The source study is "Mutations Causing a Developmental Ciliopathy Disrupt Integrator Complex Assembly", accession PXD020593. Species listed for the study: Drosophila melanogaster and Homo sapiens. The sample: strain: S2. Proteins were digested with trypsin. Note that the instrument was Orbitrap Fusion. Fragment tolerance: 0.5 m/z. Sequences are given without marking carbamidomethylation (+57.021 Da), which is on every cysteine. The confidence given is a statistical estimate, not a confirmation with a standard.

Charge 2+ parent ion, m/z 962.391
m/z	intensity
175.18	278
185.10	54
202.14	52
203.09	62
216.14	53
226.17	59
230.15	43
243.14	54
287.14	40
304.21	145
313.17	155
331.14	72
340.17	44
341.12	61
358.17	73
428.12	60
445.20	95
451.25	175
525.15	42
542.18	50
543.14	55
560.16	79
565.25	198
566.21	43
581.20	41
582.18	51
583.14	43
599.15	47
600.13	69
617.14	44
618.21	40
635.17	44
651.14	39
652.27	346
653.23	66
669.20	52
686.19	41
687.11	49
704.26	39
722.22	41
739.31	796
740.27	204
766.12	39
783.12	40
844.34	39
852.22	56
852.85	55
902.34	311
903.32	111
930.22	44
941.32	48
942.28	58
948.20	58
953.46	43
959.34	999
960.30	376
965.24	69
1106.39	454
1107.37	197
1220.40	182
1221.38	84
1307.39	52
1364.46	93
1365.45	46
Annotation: 175.18 y1; 185.10 b2-H2O; 203.09 b2; 287.14 y2-NH3; 304.21 y2; 313.17 b3-H2O; 331.14 b3; 428.12 b4-NH3; 445.20 b4; 451.25 y3; 542.18 b5-H2O; 543.14 b5-NH3; 560.16 b5; 565.25 y4; 566.21 y4 13C; 599.15 b6-H2O; 600.13 b6-NH3; 617.14 b6; 635.17 y5-NH3; 652.27 y5; 653.23 y5 13C; 686.19 b7-H2O; 687.11 b7-NH3; 704.26 b7; 722.22 y6-NH3; 739.31 y6; 740.27 y6 13C; 902.34 y7; 903.32 y7 13C; 941.32 y8-H2O; 942.28 y8-NH3; 948.20 b9-NH3; 953.46 parent-H2O++; 959.34 y8; 960.30 y8 13C; 965.24 b9; 1106.39 y9; 1107.37 y9 13C; 1220.40 y10; 1221.38 y10 13C; 1307.39 y11; 1364.46 y12; 1365.45 y12 13C
Candidate peptides:
* DSQNN[Deamidated]GSNFGYSSNFER	0.98
Modified residues: deamidation on N5; Theoretical neutral mass: 1922.7667 Da; Matched intensity: 86%; Measured neutral mass: 1922.767 Da